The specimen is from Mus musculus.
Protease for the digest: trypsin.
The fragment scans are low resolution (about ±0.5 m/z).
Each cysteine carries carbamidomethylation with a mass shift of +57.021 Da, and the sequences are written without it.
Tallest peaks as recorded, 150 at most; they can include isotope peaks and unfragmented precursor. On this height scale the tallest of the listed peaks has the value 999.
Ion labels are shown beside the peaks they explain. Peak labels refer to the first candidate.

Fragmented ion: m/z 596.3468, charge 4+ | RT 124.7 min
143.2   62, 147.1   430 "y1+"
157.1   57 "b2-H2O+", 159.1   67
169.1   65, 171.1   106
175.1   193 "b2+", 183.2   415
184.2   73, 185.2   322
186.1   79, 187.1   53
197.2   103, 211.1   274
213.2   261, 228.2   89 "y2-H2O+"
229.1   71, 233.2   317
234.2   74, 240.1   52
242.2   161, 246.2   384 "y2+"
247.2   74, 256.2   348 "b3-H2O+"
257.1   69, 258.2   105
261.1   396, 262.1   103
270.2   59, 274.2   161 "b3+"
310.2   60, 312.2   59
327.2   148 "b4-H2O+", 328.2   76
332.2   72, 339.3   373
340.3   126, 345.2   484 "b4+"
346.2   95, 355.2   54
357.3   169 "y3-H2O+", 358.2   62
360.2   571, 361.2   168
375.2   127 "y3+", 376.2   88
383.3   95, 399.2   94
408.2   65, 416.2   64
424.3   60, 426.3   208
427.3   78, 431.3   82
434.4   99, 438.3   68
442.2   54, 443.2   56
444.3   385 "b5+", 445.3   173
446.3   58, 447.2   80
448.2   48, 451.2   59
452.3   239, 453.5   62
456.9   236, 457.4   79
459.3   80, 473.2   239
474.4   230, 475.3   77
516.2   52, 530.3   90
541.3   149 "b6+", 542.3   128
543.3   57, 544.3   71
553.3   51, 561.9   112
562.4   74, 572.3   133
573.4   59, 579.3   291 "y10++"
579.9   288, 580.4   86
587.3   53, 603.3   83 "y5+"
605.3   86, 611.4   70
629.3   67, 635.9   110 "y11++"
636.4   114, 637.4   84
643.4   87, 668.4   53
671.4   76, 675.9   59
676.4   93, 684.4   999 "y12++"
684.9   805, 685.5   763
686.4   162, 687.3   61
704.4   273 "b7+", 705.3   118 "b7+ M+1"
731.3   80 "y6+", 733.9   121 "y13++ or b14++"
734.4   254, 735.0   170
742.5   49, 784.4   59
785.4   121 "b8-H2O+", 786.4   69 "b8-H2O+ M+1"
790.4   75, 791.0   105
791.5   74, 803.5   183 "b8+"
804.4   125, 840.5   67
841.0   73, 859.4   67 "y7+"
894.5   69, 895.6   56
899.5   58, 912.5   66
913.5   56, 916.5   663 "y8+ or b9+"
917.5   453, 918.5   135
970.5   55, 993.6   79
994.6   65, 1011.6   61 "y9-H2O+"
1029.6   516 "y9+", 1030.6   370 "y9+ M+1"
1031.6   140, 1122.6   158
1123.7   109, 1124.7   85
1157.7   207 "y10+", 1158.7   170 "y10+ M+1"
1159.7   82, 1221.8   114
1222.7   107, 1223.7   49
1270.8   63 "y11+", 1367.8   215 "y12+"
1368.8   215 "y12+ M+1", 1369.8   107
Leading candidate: SSVAVPYVIVPLKIGQQEVEVK
ID confidence: 0.99
Mods: none
Monoisotopic mass: 2381.3570 Da
Bonds covered: 17 of 21
Protein match: Complement C3 (C3, P01027)
Position in protein: 892-913